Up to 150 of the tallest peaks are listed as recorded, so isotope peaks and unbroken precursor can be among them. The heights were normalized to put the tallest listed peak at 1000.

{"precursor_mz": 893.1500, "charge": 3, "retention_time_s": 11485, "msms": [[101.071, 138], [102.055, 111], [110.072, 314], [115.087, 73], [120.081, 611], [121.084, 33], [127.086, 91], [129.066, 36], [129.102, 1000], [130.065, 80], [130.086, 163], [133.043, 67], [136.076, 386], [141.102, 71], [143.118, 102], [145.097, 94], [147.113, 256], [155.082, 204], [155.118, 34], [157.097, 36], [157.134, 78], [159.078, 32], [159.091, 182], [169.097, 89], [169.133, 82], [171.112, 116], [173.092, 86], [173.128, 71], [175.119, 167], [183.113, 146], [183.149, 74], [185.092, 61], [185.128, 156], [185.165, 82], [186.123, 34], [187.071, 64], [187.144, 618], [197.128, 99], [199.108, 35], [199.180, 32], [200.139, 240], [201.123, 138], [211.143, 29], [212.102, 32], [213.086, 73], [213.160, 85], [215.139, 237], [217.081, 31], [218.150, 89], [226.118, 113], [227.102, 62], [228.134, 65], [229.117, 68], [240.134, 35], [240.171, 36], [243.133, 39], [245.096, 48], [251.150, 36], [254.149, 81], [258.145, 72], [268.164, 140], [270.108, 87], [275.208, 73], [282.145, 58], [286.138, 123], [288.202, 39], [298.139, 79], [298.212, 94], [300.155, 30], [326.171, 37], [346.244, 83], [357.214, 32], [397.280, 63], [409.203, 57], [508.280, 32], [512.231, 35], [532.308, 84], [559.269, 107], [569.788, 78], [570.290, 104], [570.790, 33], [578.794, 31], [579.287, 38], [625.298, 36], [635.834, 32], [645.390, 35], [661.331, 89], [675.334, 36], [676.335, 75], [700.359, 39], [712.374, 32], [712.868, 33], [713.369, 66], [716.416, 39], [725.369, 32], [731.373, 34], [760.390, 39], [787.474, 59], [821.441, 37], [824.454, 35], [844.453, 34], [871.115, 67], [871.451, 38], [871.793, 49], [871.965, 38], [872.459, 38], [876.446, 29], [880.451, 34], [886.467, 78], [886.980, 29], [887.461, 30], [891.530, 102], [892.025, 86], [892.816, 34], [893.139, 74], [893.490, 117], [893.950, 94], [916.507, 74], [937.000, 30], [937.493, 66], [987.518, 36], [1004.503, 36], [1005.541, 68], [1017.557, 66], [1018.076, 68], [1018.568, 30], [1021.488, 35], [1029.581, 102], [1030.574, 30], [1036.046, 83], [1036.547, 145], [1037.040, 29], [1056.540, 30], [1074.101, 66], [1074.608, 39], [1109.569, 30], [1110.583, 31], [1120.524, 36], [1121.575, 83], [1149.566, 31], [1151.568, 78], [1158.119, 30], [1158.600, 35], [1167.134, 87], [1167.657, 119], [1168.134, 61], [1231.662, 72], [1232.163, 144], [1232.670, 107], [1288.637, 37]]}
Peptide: TLEGELHDLRGQVAKLEAALGEAKK selected as M+1
Probability: 75%
Also possible: TLEGELHDLRGQ[Deamidated]VAKLEAALGEAKK (15%)
Precursor neutral mass: 2676.428 Da (M+1 peak)
Assigned peaks (top candidate):
101.071 → imm(Q)
102.055 → imm(E)
110.072 → imm(H)
129.102 → y1-H2O+
130.086 → y1-NH3+
147.113 → y1+
187.144 → a2+
197.128 → b2-H2O+
215.139 → b2+
258.145 → y5-NH3++
275.208 → y2+
282.145 → LEG-H2O internal
300.155 → LEG internal
326.171 → b3-H2O+
346.244 → y3+
512.231 → b5-H2O+
532.308 → y5+
645.390 → y6+
675.334 → b12++
716.416 → y7+
760.390 → b14++
787.474 → y8+
821.441 → y23+++
824.454 → b15++
871.965 → b16-H2O++
872.459 → b16-H2O++ M+1
891.530 → y17++
892.025 → y17++ M+1
916.507 → y9+
937.000 → b17-NH3++
1017.557 → y19++
1029.581 → y10+
1074.101 → y20++
1074.608 → y20++ M+1
1158.119 → y22-H2O++
1167.134 → y22++
1231.662 → y23++
1232.163 → y23++ M+1
1232.670 → y23++ M+2

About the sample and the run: The biological material was derived from Homo sapiens. The sample: material: fibroblast cells; treatment: interleukin 1-beta; extract: nuclear protein fraction; method: data-dependent LC-MS/MS, Q Exactive, label-free. Digested with trypsin. Fragmented using HCD.